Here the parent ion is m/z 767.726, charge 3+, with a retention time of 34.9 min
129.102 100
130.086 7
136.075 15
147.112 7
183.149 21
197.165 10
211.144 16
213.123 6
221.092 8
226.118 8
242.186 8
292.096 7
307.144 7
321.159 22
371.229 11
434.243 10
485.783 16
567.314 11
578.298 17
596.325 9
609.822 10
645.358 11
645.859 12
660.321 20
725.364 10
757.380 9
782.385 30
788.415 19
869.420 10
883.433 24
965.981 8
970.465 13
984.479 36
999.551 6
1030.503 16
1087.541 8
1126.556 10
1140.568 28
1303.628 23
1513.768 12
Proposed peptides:
  KIETSDKPIYGVTTGFGSLC[Carbamidomethyl]K [90%]
PTMs: carbamidomethylation on C20
Elemental formula: C102H165N25O33S
Cleavages seen: 7 of 20
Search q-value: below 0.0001
Taxon: Prevotella intermedia
Residues whose order the peaks leave open: K1-I2, T4-Y10, G11-V12, T14-L19
Fragment annotation: 129.102 -> y1-H2O; 1030.503 -> y19^2+; 136.075 -> imm(Y); 970.465 -> y9; 371.229 -> b3; 869.420 -> y8; 1126.556 -> y11; 965.981 -> y18^2+; 242.186 -> b2; 130.086 -> y1-NH3; 147.112 -> y1; 307.144 -> y2

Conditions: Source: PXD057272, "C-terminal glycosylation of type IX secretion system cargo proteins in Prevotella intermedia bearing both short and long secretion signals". The sample was obtained from Prevotella intermedia ATCC 25611 = DSM 20706. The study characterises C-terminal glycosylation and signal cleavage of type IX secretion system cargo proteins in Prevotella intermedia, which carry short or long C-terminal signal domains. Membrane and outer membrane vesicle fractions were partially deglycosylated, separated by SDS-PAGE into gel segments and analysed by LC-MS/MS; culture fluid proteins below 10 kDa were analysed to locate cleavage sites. The sample: strain: ATCC 25611; medium: brain-heart infusion and tryptic soy broth with hemin, vitamin K and cysteine; time: 24 h growth. Digested with trypsin. Run on Orbitrap Fusion Lumos.